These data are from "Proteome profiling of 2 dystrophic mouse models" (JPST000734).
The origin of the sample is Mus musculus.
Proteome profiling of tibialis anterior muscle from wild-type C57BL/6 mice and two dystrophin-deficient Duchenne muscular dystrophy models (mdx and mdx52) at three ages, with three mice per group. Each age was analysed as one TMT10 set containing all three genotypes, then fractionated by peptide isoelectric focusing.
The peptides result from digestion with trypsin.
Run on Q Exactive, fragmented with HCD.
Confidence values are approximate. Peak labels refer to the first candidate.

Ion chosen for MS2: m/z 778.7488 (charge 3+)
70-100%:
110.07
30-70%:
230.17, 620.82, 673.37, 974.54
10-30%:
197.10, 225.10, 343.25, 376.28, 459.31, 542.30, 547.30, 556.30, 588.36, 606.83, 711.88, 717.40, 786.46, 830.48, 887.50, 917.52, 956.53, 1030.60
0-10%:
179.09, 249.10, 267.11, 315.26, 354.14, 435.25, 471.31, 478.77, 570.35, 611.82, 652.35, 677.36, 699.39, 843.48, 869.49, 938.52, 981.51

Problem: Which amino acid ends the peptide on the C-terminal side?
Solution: Lysine, K.

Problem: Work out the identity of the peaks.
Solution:
y_1	376.28
y_3	652.35
y_6	981.51
b_1	343.25
b_2	471.31
b_4	673.37
b_5	786.46
b_6	887.50
b_7	974.54
b_8²⁺	556.30
b_9²⁺	620.82
b_10²⁺	677.36
y_2-CH4SO	459.31
y_3-CH4SO	588.36
y_4-CH4SO	717.40
y_5-CH4SO	830.48
y_6-CH4SO	917.52
y_7-CH4SO	1030.60
b_6-H2O	869.49
b_7-H2O	956.53
b_8-H2O²⁺	547.30
b_9-H2O²⁺	611.82
b_11-H2O²⁺	711.88
a_1	315.26
internal SH-CO	197.10
internal SH	225.10
internal HE-H2O	249.10
internal HE	267.11
internal SHE	354.14
Imm-H	110.07
tag ion	230.17

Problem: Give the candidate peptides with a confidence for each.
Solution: [+229.1629]-IQSDLTSHEISLEEM[+15.9949]K[+229.1629]
Chance of being right: 99%

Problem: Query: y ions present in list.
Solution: y1, y3 and y6.

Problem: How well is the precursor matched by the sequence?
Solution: +2.4 ppm, based on a calculated m/z of 778.7470.

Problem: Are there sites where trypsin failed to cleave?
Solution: None were missed.

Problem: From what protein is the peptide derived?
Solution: Dystrophin (Dmd, P11531), residues 1415 to 1430.